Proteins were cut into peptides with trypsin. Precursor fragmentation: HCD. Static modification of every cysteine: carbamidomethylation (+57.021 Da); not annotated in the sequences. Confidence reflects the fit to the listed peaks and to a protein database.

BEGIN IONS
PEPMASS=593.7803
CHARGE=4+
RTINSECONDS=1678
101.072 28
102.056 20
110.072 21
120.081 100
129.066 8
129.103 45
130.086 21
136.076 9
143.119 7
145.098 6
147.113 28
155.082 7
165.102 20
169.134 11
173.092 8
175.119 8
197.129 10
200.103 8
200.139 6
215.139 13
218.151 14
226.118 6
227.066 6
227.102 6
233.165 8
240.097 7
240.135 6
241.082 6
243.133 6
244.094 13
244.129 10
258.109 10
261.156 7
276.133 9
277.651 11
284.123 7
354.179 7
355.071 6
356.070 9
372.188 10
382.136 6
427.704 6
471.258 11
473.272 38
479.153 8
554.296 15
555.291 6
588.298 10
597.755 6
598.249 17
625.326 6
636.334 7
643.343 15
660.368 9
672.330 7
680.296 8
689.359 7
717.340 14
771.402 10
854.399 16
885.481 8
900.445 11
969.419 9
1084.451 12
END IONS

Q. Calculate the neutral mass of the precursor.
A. Neutral mass = 4 × (m/z − 1.00728) = 2371.092 Da.

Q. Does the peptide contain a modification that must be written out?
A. Yes, it has deamidation on N13.

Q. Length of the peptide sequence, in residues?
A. Length: 21 residues.

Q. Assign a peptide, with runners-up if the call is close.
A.
* KDQVTAQEIFQDN[Deamidated]HEDGPTAK 0.95

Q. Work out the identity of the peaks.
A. imm Q 101.072; imm E 102.056; imm H 110.072; imm F 120.081; y1-H2O 129.103; y1-NH3 130.086; int(TA-CO) 145.098; y1 147.113; int(GP) 155.082; int(TA) 173.092; int(AQ) 200.103; y2-H2O 200.139; int(EI-CO) 215.139; y2 218.151; b2-H2O 226.118; b2-NH3 227.102; int(QE-H2O) 240.097; int(EI) 243.133; int(DQ) 244.094; b2 244.129; int(QE) 258.109; int(FQ) 276.133; b5-H2O(2+) 277.651; b3-H2O 354.179; b3 372.188; int(N[Deamidated]HE) 382.136; y8(2+) 427.704; b4 471.258; y5 473.272; b5-H2O 554.296; y6 588.298; y11-H2O(2+) 597.755; y11-NH3(2+) 598.249; b6-H2O 625.326; b6 643.343; y12(2+) 680.296; y7 717.340; b7 771.402; y8 854.399; b8 900.445; y9 969.419; y10 1084.451